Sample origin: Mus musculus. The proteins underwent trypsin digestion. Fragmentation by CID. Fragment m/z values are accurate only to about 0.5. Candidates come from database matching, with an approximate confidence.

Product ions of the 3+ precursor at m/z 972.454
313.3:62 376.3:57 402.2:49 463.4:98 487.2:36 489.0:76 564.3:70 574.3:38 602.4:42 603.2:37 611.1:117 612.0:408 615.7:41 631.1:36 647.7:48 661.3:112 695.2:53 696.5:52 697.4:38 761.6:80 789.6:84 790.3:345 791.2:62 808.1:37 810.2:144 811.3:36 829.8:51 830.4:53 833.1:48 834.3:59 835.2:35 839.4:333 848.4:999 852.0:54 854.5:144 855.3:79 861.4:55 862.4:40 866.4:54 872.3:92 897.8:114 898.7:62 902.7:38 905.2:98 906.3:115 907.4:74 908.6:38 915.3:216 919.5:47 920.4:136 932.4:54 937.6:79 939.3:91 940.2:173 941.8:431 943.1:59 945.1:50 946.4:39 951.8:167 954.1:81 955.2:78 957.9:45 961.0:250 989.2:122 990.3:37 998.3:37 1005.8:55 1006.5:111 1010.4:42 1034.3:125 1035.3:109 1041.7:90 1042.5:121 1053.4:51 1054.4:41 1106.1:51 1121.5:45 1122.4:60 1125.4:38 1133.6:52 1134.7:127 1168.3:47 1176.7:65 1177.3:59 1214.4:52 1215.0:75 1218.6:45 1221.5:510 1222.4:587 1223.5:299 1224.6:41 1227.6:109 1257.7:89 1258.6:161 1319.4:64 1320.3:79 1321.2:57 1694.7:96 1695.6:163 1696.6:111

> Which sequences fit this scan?
  [Acetyl]-MEVSC[Carbamidomethyl]GQAESSEK[TMT6plex]PNAEDMTSK[TMT6plex] (almost certain)

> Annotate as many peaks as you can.
y1 376.3
b3 402.2
y2 463.4
b4 489.0
y3 564.3
y9²⁺ 611.1
b5-H2O 631.1
y4 695.2
y10²⁺ 790.3
y5 810.2
y5 iso1 811.3
b7 834.3
b7 iso1 835.2
y11²⁺ 854.5
y12²⁺ 897.8
b8 905.2
y6 939.3
y13²⁺ 941.8
b16²⁺ 989.2
y7 1010.4
b9 1034.3
y15²⁺ 1041.7
b17²⁺ 1053.4
b10 1121.5
y9 1221.5
y19²⁺ 1257.7
b12-H2O 1319.4
b13 1694.7

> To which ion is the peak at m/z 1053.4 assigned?
The annotation at m/z 1053.4 is b17²⁺, which stands for the first 17 residues (MEVSCGQAESSEKPNAE), charge 2+.

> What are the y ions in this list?
y1, y2, y3, y4, y5, y6, y7, y9, y10, y11, y12, y13, y15 and y19.

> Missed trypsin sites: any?
No site was missed.